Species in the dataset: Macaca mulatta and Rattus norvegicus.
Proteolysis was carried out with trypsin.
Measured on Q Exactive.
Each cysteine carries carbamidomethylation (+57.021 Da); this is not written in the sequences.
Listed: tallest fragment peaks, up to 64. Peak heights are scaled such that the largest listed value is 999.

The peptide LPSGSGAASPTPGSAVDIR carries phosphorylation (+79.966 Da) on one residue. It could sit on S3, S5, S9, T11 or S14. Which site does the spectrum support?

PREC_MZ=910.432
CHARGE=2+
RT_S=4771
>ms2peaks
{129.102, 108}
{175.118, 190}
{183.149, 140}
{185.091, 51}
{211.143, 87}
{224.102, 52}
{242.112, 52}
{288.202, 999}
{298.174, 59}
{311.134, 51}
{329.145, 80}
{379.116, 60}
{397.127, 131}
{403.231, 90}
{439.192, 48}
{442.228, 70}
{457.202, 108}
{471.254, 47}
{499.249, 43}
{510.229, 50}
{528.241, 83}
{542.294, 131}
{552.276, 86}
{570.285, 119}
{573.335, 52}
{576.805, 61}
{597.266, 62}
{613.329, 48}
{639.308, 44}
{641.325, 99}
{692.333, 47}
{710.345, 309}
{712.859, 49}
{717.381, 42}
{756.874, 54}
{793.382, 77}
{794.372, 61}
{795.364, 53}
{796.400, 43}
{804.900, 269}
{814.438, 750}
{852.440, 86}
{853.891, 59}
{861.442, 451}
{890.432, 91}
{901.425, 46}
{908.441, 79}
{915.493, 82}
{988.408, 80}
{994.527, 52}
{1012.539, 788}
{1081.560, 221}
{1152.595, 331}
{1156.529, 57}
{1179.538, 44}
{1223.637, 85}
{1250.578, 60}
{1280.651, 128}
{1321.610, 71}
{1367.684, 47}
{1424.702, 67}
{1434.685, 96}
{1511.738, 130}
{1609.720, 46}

The modification sits at S9, so the peptide is LPSGSGAAS[Phospho]PTPGSAVDIR. S9 accounts for y9 at 915.493 and y10 at 1012.539, which T11 cannot do. The observation of b5 at 442.228, b7 at 570.285 and y13 at 1321.610 is consistent with S9 and inconsistent with S5. It is S9, and not S14, that fits y8 at 814.438, y9 at 915.493 and y10 at 1012.539.

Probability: 99%
Peak identities:
- 288.202: y2
- 1012.539: y10
- 814.438: y8
- 861.442: prec-H3PO4 2+
- 1152.595: y12-H3PO4
- 710.345: b9-H3PO4
- 804.900: y18-H3PO4 2+
- 1081.560: y11-H3PO4
- 175.118: y1
- 183.149: a2
- 542.294: a7
- 1511.738: y17-H3PO4
- 1280.651: y14-H3PO4
- 570.285: b7
- 457.202: PSGSGA internal
- 641.325: b8
- 1434.685: b17-H3PO4
- 403.231: y3
- 211.143: b2
- 552.276: b7-H2O
- 1223.637: y13-H3PO4
- 915.493: y9
- 329.145: PSGS internal
- 988.408: b11-H2O
- 908.441: b11-H3PO4
- 1321.610: y13
- 442.228: b5
- 1424.702: y16-H3PO4
- 576.805: y12-H3PO4 2+
- 1250.578: y12
- 298.174: b3
- 853.891: y18 2+
- 573.335: y5
- 224.102: PSG-H2O internal
- 242.112: PSG internal
- 994.527: y10-H2O
- 185.091: PS internal
- 712.859: y16-H3PO4 2+
- 613.329: a8
- 1367.684: y15-H3PO4
- 471.254: a6
- 1609.720: y17
- 901.425: prec-H2O 2+
- 1179.538: y11
- 499.249: b6
- 717.381: y7